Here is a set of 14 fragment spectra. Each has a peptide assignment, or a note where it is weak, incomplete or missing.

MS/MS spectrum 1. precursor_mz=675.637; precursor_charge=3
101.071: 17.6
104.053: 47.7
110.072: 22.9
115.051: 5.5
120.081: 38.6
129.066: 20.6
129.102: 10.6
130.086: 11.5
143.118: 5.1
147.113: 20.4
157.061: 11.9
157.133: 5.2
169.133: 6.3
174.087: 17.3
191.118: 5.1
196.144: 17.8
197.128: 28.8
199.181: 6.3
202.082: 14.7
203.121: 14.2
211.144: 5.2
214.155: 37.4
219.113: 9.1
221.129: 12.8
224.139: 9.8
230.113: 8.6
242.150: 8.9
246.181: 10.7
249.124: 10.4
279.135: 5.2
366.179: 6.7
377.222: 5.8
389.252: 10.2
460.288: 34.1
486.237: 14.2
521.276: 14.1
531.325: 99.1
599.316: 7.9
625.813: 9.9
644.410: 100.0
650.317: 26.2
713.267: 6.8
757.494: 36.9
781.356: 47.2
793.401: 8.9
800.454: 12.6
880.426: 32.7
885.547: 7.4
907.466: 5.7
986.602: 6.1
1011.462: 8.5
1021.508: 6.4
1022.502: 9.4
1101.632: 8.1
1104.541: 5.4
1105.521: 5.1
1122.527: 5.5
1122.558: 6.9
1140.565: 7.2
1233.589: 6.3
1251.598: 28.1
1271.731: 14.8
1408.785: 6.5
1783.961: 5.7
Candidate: KFM[Oxidation]MSEGLAFSEEKDMK picked at isotope +1, 25% / KFMM[Oxidation]SEGLAFSEEKDMK picked at isotope +1, 20% / something unlisted, 55%
Too few site-determining ions to place the modification firmly.
Fragment matches for the leading candidate:
104.053 → Imm-M
120.081 → Imm-F
129.102 → y1-H2O
130.086 → y1-NH3
147.113 → y1
521.276 → y4
650.317 → y5
1011.462 → b9

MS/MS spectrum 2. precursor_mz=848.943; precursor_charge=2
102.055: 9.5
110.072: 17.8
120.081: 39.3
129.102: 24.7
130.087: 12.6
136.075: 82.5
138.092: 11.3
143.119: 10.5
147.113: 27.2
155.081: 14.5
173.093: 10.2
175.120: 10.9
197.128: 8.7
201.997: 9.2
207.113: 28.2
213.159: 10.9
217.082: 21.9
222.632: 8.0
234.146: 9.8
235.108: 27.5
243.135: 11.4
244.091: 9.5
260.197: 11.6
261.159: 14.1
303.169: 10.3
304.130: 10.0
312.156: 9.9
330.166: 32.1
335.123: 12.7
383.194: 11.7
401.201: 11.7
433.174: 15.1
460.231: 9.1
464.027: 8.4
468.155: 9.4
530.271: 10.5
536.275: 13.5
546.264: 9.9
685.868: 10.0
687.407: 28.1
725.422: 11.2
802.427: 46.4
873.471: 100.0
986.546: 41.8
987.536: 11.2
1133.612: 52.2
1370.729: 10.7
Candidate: YASELFIAN[Deamidated]GAADLLK, 99%
Formula: C78H121N17O25
Explained intensity: 73%
Protein: Protein YwqH (ywqH, P96720)
Fragment matches:
102.055 → Imm-E
120.081 → Imm-F
129.102 → y1-H2O
130.087 → y1-NH3
136.075 → Imm-Y
147.113 → y1
207.113 → a2
217.082 → internal SE
235.108 → b2
243.135 → internal EL
244.091 → internal AN[Deamidated]G
260.197 → y2
261.159 → internal LF
304.130 → b3-H2O
312.156 → internal SEL-H2O
330.166 → internal SEL
401.201 → internal ASEL
433.174 → b4-H2O
546.264 → b5-H2O
687.407 → y7
802.427 → y8
873.471 → y9
986.546 → y10
1133.612 → y11

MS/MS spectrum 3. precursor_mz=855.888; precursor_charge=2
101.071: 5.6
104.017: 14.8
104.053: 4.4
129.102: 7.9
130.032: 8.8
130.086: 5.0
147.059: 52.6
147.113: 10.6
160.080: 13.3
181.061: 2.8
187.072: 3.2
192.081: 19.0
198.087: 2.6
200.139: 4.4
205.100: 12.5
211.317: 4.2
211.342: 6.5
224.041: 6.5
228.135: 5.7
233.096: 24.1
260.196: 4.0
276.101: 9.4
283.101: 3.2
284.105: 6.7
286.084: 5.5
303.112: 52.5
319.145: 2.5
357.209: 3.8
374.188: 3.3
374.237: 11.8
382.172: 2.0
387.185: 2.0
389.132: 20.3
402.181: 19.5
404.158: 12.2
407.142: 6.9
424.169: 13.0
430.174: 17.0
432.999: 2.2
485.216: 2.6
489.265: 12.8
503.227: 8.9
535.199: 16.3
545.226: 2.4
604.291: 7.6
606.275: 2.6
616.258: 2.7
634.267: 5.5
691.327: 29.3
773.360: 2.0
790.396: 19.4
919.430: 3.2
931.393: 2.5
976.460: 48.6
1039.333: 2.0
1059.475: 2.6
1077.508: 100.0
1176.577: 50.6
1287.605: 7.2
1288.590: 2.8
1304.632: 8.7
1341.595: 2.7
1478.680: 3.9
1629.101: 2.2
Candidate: MTC[+71.0371]QVTGEVSDDNLK, 90%
Protein: Transition state regulatory protein AbrB (abrB, P08874)
Fragment matches:
101.071 → Imm-Q
104.053 → Imm-M
129.102 → y1-H2O
130.086 → y1-NH3
147.113 → y1
187.072 → internal GE
200.139 → internal QV-CO
205.100 → a2
228.135 → internal QV
233.096 → b2
260.196 → y2
276.101 → internal TC[+71.0371]
303.112 → internal C[+71.0371]Q
357.209 → y3-NH3
374.237 → y3
387.185 → y7-NH3 2+
389.132 → b3-H2O
402.181 → internal C[+71.0371]QV
404.158 → internal TC[+71.0371]Q
407.142 → b3
489.265 → y4
503.227 → internal TC[+71.0371]QV
535.199 → b4
604.291 → y5
606.275 → a5
616.258 → b5-H2O
634.267 → b5
691.327 → y6
773.360 → y7-NH3
790.396 → y7
919.430 → y8
976.460 → y9
1077.508 → y10
1176.577 → y11
1287.605 → y12-NH3
1304.632 → y12
1478.680 → y13

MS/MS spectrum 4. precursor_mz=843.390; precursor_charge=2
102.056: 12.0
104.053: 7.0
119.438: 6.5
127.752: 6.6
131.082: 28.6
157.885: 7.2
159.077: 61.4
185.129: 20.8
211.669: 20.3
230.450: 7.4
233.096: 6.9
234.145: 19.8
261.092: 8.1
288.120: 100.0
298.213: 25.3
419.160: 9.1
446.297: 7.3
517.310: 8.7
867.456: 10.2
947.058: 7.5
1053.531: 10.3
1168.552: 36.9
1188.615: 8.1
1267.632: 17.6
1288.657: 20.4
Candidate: SAEMVDWYEELVSK, 99%
Formula: C75H112N16O26S
Explained intensity: 71%
Protein: Enolase (eno, P37869)
Fragment matches:
102.056 → Imm-E
104.053 → Imm-M
131.082 → a2
159.077 → b2
233.096 → internal EM-CO
234.145 → y2
261.092 → internal EM
288.120 → b3
419.160 → b4
446.297 → y4
867.456 → y7
1053.531 → y8
1168.552 → y9
1267.632 → y10

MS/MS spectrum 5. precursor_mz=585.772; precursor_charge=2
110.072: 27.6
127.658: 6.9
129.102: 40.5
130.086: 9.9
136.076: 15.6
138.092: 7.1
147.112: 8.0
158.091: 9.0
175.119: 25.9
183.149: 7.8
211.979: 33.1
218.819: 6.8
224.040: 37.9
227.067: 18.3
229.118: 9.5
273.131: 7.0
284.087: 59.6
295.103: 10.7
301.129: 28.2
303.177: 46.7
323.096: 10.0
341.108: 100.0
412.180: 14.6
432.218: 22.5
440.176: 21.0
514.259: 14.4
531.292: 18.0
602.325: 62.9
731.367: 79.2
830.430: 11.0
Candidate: EN[Ammonia-loss]GGVEAVEQR, 70% / something unlisted, 30%
Fragment matches:
158.091 → y1-NH3
175.119 → y1
227.067 → b2
229.118 → internal VE
284.087 → b3
303.177 → y2
323.096 → b4-H2O
341.108 → b4
412.180 → a5
432.218 → y3
440.176 → b5
514.259 → y4-NH3
531.292 → y4
602.325 → y5
731.367 → y6
830.430 → y7

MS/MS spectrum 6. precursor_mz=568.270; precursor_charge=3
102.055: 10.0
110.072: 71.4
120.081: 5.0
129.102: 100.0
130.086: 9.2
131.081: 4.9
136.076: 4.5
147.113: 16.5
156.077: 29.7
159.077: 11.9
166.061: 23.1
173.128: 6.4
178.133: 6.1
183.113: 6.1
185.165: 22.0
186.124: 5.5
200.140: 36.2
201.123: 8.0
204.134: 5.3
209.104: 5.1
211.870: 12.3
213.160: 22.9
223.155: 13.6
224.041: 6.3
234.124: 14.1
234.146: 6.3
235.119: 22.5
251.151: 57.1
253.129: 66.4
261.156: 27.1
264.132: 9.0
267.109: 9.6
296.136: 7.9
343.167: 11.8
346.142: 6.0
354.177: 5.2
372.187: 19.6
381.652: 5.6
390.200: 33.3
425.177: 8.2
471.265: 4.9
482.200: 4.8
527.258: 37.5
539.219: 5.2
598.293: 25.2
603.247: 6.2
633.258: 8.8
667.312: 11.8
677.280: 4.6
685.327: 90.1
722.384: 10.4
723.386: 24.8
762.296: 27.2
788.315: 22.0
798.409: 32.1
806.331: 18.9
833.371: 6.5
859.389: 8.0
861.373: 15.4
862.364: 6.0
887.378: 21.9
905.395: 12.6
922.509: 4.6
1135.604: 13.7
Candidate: LHTVSDEVLSAHEGGK and an aluminium ion in place of three protons (+23.958 Da), position not fixed by the fragments, 90%
Protein: NAD-dependent malic enzyme 1 (mleA, P54572)
Fragment matches:
102.055 → Imm-E
110.072 → Imm-H
129.102 → y1-H2O
130.086 → y1-NH3
131.081 → y3 2+
147.113 → y1
159.077 → internal SA
173.128 → internal TV-CO
183.113 → internal TV-H2O
185.165 → internal VL-CO
186.124 → y2-H2O
201.123 → internal TV
204.134 → y2
209.104 → internal AH
213.160 → internal VL
223.155 → a2
251.151 → b2
261.156 → y3
264.132 → y5 2+
267.109 → internal HE
296.136 → internal SAH
343.167 → y7 2+
372.187 → y4-H2O
390.200 → y4
425.177 → internal SAHE
527.258 → y5
598.293 → y6
667.312 → y7-H2O
677.280 → b6
685.327 → y7
788.315 → b7-H2O
798.409 → y8
806.331 → b7
887.378 → b8-H2O
905.395 → b8

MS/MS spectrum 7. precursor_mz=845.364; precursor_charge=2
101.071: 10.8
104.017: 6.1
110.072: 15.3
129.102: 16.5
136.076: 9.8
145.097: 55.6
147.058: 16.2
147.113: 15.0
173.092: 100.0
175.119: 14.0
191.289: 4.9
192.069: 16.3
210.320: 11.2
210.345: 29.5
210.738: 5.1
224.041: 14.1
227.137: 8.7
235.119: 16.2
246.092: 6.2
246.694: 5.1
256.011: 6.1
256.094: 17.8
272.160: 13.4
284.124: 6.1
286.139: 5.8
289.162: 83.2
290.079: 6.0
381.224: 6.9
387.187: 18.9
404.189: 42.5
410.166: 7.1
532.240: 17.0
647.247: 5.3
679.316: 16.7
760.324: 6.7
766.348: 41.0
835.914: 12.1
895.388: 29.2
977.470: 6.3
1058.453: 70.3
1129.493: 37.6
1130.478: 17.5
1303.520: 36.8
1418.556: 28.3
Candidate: TAVDC[+71.0371]AYESFQN[+0.9840]GGR, 90%
Protein: N-acetylmuramic acid 6-phosphate etherase (murQ, Q45582)
Fragment matches:
101.071 → Imm-Q
136.076 → Imm-Y
145.097 → a2
173.092 → b2
175.119 → y1
246.092 → internal C[+71.0371]A
272.160 → b3
286.139 → internal AVD
289.162 → y3
290.079 → internal DC[+71.0371]
387.187 → b4
404.189 → y4
679.316 → y6
766.348 → y7
895.388 → y8
1058.453 → y9
1129.493 → y10
1418.556 → y12

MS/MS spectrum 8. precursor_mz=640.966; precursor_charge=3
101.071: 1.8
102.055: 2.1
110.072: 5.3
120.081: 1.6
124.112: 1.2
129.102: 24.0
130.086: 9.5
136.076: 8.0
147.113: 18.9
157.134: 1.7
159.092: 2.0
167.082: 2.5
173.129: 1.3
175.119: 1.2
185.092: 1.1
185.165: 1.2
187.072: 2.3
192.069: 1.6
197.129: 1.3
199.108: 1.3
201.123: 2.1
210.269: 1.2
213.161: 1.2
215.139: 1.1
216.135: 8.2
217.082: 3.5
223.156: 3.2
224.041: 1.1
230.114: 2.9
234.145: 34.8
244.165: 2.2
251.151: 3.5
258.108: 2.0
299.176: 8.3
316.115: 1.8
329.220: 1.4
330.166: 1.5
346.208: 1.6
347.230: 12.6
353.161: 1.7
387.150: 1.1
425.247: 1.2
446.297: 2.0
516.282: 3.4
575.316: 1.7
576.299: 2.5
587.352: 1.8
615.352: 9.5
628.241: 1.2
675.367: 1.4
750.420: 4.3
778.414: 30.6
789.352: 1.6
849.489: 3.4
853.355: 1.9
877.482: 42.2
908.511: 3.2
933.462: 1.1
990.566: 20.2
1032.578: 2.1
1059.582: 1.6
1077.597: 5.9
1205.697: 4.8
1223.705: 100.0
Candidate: QMAGEEITQEEVTQ[Deamidated]AQK, 65% / QMAGEEITQEEVTQAQ[Deamidated]K, 20% / something unlisted, 15%
Too few site-determining ions to place the modification firmly.
Protein: UPF0342 protein YheA (yheA, O07542)
Fragment matches for the leading candidate:
101.071 → a1
102.055 → Imm-E
129.102 → y1-H2O
130.086 → y1-NH3
147.113 → y1
346.208 → y3
576.299 → y5
628.241 → b6-H2O
675.367 → y6
933.462 → y8

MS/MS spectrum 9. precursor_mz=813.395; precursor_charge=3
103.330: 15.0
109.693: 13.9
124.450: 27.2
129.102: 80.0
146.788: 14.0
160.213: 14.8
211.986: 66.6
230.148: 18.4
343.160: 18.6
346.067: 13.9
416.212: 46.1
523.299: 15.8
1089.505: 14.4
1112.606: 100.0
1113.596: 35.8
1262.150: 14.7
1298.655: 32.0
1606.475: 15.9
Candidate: KTKTVC[+71.0371]TFC[+71.0371]GVGC[+71.0371]SFEVWTK picked at isotope +1, 30% / something unlisted, 70%
Fragment matches:
129.102 → y1-H2O
230.148 → b2

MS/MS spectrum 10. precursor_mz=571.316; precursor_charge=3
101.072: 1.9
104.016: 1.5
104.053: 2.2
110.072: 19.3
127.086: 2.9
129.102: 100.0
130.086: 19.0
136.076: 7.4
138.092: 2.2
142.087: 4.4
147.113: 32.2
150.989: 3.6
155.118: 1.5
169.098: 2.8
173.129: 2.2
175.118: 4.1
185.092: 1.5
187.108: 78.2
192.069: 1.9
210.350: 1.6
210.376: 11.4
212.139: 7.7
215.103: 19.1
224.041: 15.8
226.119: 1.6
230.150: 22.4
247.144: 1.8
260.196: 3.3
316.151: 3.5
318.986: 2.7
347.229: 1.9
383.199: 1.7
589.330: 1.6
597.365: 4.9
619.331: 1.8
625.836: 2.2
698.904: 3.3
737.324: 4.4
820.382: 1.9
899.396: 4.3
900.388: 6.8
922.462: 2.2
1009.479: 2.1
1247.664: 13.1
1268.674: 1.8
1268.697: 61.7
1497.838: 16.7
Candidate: DVTKPQ[Deamidated]RPSLNQSIK, 90%
Formula: C73H126N22O25
Explained intensity: 73%
Protein: Cell division protein FtsZ (ftsZ, P17865)
Fragment matches:
101.072 → Imm-Q
129.102 → y1-H2O
130.086 → y1-NH3
147.113 → y1
185.092 → internal PS
187.108 → a2
212.139 → internal TK-H2O
215.103 → b2
230.150 → internal TK
260.196 → y2
316.151 → b3
347.229 → y3
589.330 → y5
619.331 → b11 2+
698.904 → y12 2+
1268.697 → y11
1497.838 → y13

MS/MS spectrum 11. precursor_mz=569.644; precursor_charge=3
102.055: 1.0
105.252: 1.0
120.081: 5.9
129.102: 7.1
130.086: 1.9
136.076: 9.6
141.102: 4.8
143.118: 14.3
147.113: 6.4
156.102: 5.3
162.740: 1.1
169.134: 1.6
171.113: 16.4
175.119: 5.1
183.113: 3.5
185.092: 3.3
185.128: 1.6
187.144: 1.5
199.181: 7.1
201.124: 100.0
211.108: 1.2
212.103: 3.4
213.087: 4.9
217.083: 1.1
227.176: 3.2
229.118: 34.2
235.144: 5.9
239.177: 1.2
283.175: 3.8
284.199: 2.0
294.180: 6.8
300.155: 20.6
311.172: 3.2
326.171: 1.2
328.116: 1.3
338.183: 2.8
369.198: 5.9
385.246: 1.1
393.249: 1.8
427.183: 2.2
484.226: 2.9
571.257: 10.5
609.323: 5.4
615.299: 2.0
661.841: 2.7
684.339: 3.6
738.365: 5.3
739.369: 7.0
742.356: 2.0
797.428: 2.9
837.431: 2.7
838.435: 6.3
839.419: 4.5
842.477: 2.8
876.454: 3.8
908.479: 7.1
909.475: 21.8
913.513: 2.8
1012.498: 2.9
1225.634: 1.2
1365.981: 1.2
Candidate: VALTPGGVSQLISN[Deamidated]GHR, 99%
Formula: C73H123N23O24
Explained intensity: 18%
Protein: Alanine dehydrogenase (ald, Q08352)
Fragment matches:
143.118 → a2
171.113 → b2
175.119 → y1
284.199 → b3
369.198 → y3
385.246 → b4
484.226 → y4
571.257 → y5
661.841 → y13 2+
684.339 → y6
797.428 → y7
1012.498 → y9
1225.634 → y12

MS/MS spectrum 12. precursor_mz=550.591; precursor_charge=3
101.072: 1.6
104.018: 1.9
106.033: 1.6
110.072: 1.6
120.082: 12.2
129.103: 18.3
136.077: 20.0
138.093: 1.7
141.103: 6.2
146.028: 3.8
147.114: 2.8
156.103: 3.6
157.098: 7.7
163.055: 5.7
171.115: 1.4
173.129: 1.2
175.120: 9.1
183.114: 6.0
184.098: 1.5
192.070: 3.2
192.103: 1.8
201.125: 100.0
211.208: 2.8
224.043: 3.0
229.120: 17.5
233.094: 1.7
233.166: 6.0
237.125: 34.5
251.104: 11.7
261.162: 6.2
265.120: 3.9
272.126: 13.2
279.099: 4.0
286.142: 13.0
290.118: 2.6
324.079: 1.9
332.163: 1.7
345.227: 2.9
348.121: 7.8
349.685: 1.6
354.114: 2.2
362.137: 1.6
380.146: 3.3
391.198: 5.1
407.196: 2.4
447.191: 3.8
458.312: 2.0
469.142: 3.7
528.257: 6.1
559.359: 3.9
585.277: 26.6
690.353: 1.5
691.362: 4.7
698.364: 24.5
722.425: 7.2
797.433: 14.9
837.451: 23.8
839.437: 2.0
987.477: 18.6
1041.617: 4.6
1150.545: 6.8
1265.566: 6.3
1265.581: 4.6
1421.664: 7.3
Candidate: unassigned

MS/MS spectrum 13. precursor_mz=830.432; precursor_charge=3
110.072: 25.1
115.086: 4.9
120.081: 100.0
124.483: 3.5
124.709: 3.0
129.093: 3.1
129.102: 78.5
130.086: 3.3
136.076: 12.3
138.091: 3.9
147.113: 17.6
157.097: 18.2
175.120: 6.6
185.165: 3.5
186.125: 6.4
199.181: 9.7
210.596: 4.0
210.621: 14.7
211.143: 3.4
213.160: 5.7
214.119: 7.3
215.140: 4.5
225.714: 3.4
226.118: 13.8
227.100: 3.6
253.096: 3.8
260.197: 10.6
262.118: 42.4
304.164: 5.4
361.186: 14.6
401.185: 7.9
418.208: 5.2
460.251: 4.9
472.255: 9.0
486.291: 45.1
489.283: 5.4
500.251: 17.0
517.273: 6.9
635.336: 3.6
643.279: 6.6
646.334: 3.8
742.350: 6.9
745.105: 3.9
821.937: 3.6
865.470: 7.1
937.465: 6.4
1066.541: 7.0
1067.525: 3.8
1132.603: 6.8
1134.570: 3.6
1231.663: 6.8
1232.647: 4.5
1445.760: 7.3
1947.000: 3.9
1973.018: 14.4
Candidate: GVFNVVYGAHDVVN[Ammonia-loss]GILEHPEIK, 70% / something unlisted, 30%
Fragment matches:
110.072 → Imm-H
120.081 → Imm-F
129.102 → a2
130.086 → y1-NH3
136.076 → Imm-Y
147.113 → y1
157.097 → b2
186.125 → internal NV-CO
214.119 → internal NV
227.100 → internal PE
260.197 → y2
262.118 → internal FN
304.164 → b3
361.186 → internal VFN
401.185 → b4-NH3
418.208 → b4
460.251 → internal VFNV
486.291 → y4
489.283 → a5
500.251 → b5-NH3
517.273 → b5
865.470 → y7
937.465 → y17 2+
1132.603 → y10
1231.663 → y11
1445.760 → y13
1973.018 → y18

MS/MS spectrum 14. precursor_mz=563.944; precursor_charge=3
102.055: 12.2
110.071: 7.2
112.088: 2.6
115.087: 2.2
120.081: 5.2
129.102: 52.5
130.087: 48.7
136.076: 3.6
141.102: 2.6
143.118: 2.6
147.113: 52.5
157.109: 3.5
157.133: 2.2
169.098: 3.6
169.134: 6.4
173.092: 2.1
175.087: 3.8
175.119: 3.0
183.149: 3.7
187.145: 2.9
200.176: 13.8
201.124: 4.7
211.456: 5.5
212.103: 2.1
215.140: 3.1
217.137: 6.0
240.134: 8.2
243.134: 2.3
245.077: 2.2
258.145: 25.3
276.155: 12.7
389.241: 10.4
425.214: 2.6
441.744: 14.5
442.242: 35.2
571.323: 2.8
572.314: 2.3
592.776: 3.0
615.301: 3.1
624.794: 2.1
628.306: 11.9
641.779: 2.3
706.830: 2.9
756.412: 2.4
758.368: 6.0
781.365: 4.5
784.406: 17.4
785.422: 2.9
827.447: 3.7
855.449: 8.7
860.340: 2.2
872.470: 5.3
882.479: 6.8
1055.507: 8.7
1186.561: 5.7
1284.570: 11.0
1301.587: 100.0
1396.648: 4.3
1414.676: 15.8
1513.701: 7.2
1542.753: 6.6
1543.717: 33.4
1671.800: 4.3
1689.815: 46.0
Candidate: RAVDADRAW[Oxidation]EDLEK, 75% / something unlisted, 25%
Fragment matches:
102.055 → Imm-E
112.088 → Imm-R-NH3
129.102 → y1-H2O
130.087 → y1-NH3
147.113 → y1
215.140 → internal LE-CO
243.134 → internal LE
245.077 → internal ED
258.145 → y2-H2O
276.155 → y2
389.241 → y3
425.214 → b4-NH3
442.242 → b4
615.301 → y5-H2O
624.794 → y10 2+
628.306 → b6
756.412 → a7
784.406 → b7
827.447 → a8
855.449 → b8
1186.561 → b10
1284.570 → b11-NH3
1301.587 → b11
1414.676 → b12
1543.717 → b13
1689.815 → p

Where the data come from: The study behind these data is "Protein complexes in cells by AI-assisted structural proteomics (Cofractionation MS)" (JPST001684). This sample is of Bacillus subtilis subsp. subtilis str. 168 origin. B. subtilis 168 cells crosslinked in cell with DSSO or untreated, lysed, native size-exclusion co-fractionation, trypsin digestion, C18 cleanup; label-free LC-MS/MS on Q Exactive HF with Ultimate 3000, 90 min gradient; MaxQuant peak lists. Proteins were subjected to digestion with trypsin.